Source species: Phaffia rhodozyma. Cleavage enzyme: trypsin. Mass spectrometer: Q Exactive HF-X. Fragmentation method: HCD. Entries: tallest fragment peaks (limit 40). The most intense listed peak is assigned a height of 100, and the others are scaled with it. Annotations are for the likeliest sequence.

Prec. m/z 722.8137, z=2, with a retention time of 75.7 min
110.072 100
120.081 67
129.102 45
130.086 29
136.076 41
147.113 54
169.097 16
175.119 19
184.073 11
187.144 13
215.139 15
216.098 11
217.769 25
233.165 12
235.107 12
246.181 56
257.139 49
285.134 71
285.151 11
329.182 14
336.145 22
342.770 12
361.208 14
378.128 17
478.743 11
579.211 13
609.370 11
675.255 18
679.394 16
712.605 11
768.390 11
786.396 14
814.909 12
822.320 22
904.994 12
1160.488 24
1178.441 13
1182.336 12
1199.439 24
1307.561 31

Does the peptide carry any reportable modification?
Yes; carbamidomethylation on C3.

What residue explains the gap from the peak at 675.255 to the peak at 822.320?
The difference is 147.065, which corresponds to phenylalanine (F), residue mass 147.068.

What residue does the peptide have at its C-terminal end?
K, that is, lysine.

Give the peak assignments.
* 147.113 = y1 +K
* 246.181 = y2 +V
* 361.208 = y3 +D
* 1160.488 = y9
* 1307.561 = y10 +F
* 285.134 = b2 +HF
* 675.255 = b5 +C[Carbamidomethyl]TE
* 822.320 = b6 +F
* 1199.439 = b9 +FDD
* 129.102 = y1-H2O
* 130.086 = y1-NH3
* 257.139 = a2
* 378.128 = FDD internal
* 110.072 = H immonium
* 120.081 = F immonium

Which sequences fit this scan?
HFC[Carbamidomethyl]TEFFDDVK
Posterior probability: 0.99
Also possible: none

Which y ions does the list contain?
y1, y2, y3, y9 and y10.

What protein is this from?
Glycerol-3-phosphate dehydrogenase [NAD(+)] (A0A0F7SKA4), residues 271 to 281.

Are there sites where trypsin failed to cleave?
No missed cleavages.